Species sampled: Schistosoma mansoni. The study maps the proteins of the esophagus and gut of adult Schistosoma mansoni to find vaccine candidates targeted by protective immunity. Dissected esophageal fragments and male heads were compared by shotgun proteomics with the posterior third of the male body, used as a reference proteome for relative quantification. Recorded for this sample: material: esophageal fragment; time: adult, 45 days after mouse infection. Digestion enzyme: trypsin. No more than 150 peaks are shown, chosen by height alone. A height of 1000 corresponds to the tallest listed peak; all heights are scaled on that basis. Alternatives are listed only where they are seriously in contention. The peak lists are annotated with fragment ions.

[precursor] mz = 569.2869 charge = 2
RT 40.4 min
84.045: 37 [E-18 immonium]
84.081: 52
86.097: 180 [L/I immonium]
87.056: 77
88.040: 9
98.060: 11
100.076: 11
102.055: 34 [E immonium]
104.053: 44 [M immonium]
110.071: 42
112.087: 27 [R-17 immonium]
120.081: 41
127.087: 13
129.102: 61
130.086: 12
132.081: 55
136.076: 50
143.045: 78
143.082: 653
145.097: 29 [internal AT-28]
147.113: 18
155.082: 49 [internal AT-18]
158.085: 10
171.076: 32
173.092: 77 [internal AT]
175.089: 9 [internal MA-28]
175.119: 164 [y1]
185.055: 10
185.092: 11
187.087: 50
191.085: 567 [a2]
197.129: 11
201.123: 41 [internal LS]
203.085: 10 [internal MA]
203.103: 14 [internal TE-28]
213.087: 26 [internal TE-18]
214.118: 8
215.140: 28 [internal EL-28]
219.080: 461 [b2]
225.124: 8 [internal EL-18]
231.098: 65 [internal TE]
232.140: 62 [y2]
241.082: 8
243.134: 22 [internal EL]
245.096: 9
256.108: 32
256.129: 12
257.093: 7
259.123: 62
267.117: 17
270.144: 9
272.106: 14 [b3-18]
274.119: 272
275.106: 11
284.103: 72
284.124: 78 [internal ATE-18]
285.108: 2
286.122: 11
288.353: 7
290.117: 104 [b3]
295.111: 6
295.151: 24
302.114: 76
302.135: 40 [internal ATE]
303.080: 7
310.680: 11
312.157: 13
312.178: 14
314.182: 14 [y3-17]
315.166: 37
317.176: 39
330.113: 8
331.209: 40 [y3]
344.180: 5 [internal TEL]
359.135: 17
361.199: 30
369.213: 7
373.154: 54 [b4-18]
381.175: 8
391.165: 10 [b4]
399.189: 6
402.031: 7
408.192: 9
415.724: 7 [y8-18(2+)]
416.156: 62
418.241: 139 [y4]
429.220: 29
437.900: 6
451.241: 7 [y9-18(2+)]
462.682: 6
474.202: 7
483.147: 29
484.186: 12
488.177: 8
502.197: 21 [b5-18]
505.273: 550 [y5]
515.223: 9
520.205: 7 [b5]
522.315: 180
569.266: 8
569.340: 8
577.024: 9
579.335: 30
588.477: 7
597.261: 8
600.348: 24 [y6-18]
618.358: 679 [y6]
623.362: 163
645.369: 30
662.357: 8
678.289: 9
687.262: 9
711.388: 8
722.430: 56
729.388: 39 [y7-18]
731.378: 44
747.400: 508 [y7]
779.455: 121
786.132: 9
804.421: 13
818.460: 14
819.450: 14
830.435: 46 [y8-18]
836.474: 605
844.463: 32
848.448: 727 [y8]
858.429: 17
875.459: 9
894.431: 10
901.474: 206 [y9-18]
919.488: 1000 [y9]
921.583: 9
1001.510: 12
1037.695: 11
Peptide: SMATELSSVGR
Probability correct: 0.90
Other contenders: none close
Mods: none; Theoretical neutral mass: 1136.5496 Da; Error: +8.5 ppm; Intensity explained: 62%; Backbone bonds with an ion: 9 of 10; Observed mass: 1136.559 Da
Another precursor seems to contribute: DWGGVTPLHR (2+, m/z 569.30): b2 302.114, y2 312.178, b3 359.135, b4 416.156, b5 515.223, y4 522.315, y5 623.362, y6 722.430, y7 779.455, y8 836.474